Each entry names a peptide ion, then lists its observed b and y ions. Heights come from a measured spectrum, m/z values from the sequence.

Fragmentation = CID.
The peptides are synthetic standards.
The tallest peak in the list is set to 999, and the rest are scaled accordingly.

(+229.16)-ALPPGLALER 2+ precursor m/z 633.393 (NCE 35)
301.207: 340 (b1) / 414.291: 410 (b2) / 426.751: 20 (y8(2+)) / 488.283: 10 (y4) / 511.344: 20 (b3) /
658.388: 40 (y6) / 665.418: 90 (b5) / 755.441: 100 (y7) / 778.502: 60 (b6) / 849.540: 110 (b7) /
852.494: 999 (y8) / 962.624: 50 (b8) / 965.578: 180 (y9) / 1091.666: 110 (b9)

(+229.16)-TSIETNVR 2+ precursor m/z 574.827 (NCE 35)
175.119: 130 (y1) / 274.187: 50 (y2) / 309.664: 10 (y5(2+)) / 331.218: 210 (b1) / 388.230: 40 (y3) /
418.250: 150 (b2) / 489.278: 879 (y4) / 531.334: 290 (b3) / 618.321: 130 (y5) / 660.377: 999 (b4) /
731.405: 140 (y6) / 761.424: 180 (b5) / 818.437: 450 (y7) / 875.467: 500 (b6) / 974.536: 370 (b7)

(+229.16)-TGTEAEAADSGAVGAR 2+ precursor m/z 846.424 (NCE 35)
331.218: 36 (b1) / 489.287: 71 (b3) / 617.337: 999 (y7) / 618.330: 392 (b4) / 689.367: 107 (b5) /
732.363: 71 (y8) / 803.401: 143 (y9) / 818.409: 321 (b6) / 874.438: 214 (y10) / 889.446: 107 (b7) /
960.484: 71 (b8) / 1003.480: 71 (y11) / 1074.517: 285 (y12) / 1075.510: 928 (b9) / 1162.542: 36 (b10) /
1203.560: 71 (y13) / 1290.601: 71 (b12) / 1304.608: 36 (y14) / 1361.629: 143 (y15) / 1389.670: 71 (b13) /
1517.728: 107 (b15)

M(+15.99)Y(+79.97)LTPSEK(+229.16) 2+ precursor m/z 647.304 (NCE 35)
345.205: 10 (y4(2+)) / 376.276: 120 (y1) / 391.072: 100 (b2) / 395.729: 10 (y5(2+)) / 504.156: 180 (b3) /
505.318: 90 (y2) / 573.786: 20 (y7(2+)) / 592.350: 50 (y3) / 605.204: 619 (b4) / 689.403: 999 (y4) /
789.289: 10 (b6) / 790.451: 240 (y5) / 903.535: 90 (y6) / 918.331: 40 (b7)

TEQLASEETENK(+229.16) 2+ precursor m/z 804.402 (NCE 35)
231.098: 10 (b2) / 359.156: 170 (b3) / 376.276: 250 (y1) / 472.240: 160 (b4) / 490.319: 599 (y2) /
543.277: 280 (b5) / 568.785: 20 (y8(2+)) / 619.361: 360 (y3) / 625.327: 50 (y9(2+)) / 630.309: 130 (b6) /
689.357: 490 (y10(2+)) / 720.409: 619 (y4) / 753.878: 20 (y11(2+)) / 759.352: 280 (b7) / 849.452: 579 (y5) /
888.395: 250 (b8) / 978.494: 380 (y6) / 989.442: 120 (b9) / 1065.526: 999 (y7) / 1118.485: 250 (b10) /
1136.563: 420 (y8) / 1232.528: 160 (b11) / 1249.647: 130 (y9)